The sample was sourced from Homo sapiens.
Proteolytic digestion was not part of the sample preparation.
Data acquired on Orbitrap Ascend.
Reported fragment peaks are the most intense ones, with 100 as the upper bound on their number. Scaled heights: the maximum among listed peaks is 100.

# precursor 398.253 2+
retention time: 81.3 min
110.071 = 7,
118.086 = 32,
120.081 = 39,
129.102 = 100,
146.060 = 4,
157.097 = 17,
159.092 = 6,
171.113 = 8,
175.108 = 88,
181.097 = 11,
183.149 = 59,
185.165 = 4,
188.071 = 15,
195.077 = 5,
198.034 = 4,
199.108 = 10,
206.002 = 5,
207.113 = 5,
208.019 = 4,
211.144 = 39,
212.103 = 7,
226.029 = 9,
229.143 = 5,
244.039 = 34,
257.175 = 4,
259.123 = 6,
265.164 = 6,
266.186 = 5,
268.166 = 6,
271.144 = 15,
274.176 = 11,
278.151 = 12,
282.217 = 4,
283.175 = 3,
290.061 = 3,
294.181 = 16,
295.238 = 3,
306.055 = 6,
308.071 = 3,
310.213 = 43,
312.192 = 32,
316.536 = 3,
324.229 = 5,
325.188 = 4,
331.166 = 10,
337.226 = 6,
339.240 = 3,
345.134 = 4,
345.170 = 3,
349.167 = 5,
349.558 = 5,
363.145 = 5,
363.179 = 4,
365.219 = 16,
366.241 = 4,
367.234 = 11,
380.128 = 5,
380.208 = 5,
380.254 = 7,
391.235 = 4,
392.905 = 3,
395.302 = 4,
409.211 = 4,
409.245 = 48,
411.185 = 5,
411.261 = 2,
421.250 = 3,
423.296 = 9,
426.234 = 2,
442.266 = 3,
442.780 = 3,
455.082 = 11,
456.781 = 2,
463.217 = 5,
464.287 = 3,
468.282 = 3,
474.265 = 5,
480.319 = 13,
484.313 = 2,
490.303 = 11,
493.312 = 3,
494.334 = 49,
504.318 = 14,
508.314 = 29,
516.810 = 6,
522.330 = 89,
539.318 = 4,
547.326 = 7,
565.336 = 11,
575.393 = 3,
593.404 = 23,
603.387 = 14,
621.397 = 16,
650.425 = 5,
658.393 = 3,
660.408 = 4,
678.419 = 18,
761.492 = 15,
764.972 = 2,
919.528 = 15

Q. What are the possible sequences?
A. IPTPIVGV
Assignment confidence: 0.95

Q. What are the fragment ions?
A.
  522.330 b(5)
  175.108 y(2)
  183.149 a(2)
  494.334 a(5)
  409.245 b(4)
  310.213 internal PIV
  211.144 b(2)
  312.192 b(3)
  118.086 y(1)
  508.314 internal PTPIV
  593.404 a(6)
  678.419 b(7)
  157.097 y(2)-H2O
  294.181 b(3)-H2O
  621.397 b(6)
  603.387 b(6)-H2O
  504.318 b(5)-H2O
  565.336 internal PTPIVG
  274.176 y(3)
  367.234 internal PIVG
  650.425 a(7)
  660.408 b(7)-H2O
  391.235 b(4)-H2O
  411.261 internal TPIV
  484.313 y(5)